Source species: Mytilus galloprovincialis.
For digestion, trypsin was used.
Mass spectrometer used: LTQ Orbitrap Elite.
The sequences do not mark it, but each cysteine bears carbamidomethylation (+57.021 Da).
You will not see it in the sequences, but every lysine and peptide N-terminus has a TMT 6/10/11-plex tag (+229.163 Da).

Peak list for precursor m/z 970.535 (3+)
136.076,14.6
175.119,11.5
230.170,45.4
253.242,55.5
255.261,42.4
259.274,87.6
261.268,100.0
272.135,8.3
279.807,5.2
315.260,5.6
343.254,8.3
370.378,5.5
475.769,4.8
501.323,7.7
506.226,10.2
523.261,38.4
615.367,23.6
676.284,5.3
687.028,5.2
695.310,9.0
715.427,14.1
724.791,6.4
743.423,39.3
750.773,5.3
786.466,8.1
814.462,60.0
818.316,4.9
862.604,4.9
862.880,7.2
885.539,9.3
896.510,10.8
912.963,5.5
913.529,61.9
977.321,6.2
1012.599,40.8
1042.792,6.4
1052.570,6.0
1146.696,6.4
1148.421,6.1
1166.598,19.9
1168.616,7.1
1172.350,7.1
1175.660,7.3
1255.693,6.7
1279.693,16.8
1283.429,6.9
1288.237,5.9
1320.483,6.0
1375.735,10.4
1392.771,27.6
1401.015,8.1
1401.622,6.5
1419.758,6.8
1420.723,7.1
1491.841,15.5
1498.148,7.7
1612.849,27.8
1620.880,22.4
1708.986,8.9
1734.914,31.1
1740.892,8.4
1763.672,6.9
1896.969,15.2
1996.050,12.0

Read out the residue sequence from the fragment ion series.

For the precursor at m/z 970.535 in charge state 3+, the neutral mass is 2908.583 Da.

Start at 19.018 (water plus a proton) and follow the y series from the C-terminus:
y1 175.119: +156.101 = R
y ion 523.261: +348.142 = unidentified residues
y ion 695.310: +172.049 = a gap consistent with D + G
y ion 1052.570: +357.260 = K(+229.16)
y ion 1166.598: +114.028 = N
y ion 1279.693: +113.095 = L/I
y ion 1392.771: +113.078 = L/I
y ion 1491.841: +99.070 = V
y ion 1620.880: +129.039 = E
y ion 1734.914: +114.034 = N
Step from the final y ion to the whole peptide (MH+): 1174.68 = unidentified residues

b-ion ladder, read starting at the N-terminus, from a single proton (1.007):
b1 343.254: +342.247 = L/I with the terminal +229.16
b3 501.323: +158.069 = a gap consistent with A + S, or G + T
b4 615.367: +114.044 = N
b5 743.423: +128.056 = Q
b6 814.462: +71.039 = A
b7 913.529: +99.067 = V
b8 1012.599: +99.070 = V
b9 1175.660: +163.061 = Y

Putting the steps together: L<gap 158.069>NQAVVYNEVLLNK<gap 172.049><gap 348.142>R. This is not a full sequence. Each L may be isoleucine.

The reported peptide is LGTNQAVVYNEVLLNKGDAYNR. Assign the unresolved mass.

Gap 158.069 -> GT (158.069)
Gap 172.049 -> GD (172.048)
Gap 348.142 -> AYN (348.143)
Peptide mass: 2908.581 Da (calculated).

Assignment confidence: 99%
Labelled peaks:
136.076: immonium Y
175.119: y1
230.170: cleaved tag
272.135: y2-NH3
315.260: a1
343.254: b1
501.323: b3
506.226: internal-VYNE
523.261: y4
615.367: b4
695.310: y6
715.427: a5
743.423: b5
786.466: a6
814.462: b6
885.539: a7
896.510: b7-NH3
913.529: b7
1012.599: b8
1052.570: y7
1166.598: y8
1175.660: b9
1279.693: y9
1375.735: y10-NH3
1392.771: y10
1491.841: y11
1620.880: y12
1734.914: y13